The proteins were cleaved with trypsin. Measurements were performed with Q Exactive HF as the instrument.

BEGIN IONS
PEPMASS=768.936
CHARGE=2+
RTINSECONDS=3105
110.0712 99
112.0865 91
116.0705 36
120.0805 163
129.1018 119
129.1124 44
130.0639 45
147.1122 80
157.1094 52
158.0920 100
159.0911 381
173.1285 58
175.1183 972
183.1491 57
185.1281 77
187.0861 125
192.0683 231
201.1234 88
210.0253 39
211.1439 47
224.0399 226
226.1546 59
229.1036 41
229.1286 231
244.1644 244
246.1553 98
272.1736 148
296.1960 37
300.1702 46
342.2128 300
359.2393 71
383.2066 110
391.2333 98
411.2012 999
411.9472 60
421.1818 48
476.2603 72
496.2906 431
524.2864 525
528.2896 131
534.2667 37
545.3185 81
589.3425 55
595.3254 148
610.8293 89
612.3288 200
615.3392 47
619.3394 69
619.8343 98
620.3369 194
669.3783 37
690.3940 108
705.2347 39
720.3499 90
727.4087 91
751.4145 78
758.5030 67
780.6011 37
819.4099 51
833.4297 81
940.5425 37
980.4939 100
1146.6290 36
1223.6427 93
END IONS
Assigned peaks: 147.1122 = y1, 244.1644 = y2, 391.2333 = y3, 690.3940 = y5, 940.5425 = y7, 528.2896 = y8++, 1223.6427 = y10, 612.3288 = y10++, 201.1234 = b2, 1146.6290 = b10, 129.1018 = y1-H2O, 226.1546 = y2-H2O, 296.1960 = b3-H2O, 173.1285 = a2, 421.1818 = internal-PADH, 534.2667 = internal-PADHL, 110.0712 = H immonium, 120.0805 = F immonium, 159.0911 = W immonium
Ranked matches:
1) LSLPADHLWIFPK: 0.99
Modified residues: none; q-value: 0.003; Residues whose order the peaks leave open: L1-S2, P4-A5, H7-L8, W9-I10